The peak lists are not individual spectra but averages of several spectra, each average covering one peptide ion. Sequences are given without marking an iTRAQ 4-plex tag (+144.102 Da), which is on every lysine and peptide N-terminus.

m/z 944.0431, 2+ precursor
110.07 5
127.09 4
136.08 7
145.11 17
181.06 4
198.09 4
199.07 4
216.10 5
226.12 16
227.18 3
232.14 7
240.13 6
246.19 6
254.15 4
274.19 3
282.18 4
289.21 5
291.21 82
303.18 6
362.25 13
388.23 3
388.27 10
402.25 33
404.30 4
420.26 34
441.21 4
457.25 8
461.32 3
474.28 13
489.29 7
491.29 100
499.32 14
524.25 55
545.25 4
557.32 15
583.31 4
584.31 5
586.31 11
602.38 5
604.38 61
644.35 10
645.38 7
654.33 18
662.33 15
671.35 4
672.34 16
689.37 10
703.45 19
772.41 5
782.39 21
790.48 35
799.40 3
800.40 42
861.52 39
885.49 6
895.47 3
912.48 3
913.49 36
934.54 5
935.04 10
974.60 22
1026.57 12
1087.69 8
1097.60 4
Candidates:
- SAGPQSQLLASVIAEK	0.99
Modified residues: only the fixed ones; Calculated monoisotopic mass: 1886.0717 Da; Share of listed intensity explained: 73%; Bonds covered: 12 of 15; Stretches of unproven order: G3-S6
Ion assignments:
291.21 y1
420.26 y2
491.29 y3
604.38 y4
703.45 y5
790.48 y6
861.52 y7
974.60 y8
1087.69 y9
232.14 b1
303.18 b2
672.34 b6
800.40 b7
913.49 b8
1026.57 b9
1097.60 b10
274.19 y1-NH3
402.25 y2-H2O
654.33 b6-H2O
782.39 b7-H2O
895.47 b8-H2O
644.35 a6
772.41 a7
885.49 a8
935.04 prec-H2O++
198.09 int(QS-H2O)
216.10 int(QS)
226.12 int(PQ)
227.18 int(LL)
441.21 int(PQSQ)
457.25 int(QSQL)
145.11 tag ion

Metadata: Derived from Plasmodium falciparum. Fragmentation used: HCD.